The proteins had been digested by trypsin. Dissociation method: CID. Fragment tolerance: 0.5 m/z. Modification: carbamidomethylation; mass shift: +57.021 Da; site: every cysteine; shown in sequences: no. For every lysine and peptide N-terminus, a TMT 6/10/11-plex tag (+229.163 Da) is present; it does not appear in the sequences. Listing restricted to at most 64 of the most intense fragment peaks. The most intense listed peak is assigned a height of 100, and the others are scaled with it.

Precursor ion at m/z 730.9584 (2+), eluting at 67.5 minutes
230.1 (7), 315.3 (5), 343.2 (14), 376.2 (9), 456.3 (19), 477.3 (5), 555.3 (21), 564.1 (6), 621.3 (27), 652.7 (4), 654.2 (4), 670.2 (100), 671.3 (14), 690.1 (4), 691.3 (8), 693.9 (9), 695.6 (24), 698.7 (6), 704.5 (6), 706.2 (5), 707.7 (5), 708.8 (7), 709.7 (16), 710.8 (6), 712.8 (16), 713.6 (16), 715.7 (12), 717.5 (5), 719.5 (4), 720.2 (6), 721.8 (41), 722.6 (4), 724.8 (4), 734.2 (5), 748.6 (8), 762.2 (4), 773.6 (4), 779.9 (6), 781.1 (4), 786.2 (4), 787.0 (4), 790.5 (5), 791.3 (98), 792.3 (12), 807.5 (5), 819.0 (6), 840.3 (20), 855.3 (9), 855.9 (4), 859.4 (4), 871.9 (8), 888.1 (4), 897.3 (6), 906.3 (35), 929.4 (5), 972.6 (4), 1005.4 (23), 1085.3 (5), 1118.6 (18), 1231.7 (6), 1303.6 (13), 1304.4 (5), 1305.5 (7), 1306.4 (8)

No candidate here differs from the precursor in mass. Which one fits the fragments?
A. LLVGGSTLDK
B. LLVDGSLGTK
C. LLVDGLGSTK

Option C: LLVDGLGSTK.

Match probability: 0.99
Peak annotations: 376.2 = y1, 477.3 = y2, 564.1 = y3, 621.3 = y4, 734.2 = y5, 791.3 = y6, 906.3 = y7, 1005.4 = y8, 1118.6 = y9, 343.2 = b1, 456.3 = b2, 555.3 = b3, 670.2 = b4, 840.3 = b6, 897.3 = b7, 315.3 = a1, 721.8 = precursor-H2O++, 671.3 = b4 isotope, 792.3 = y6 isotope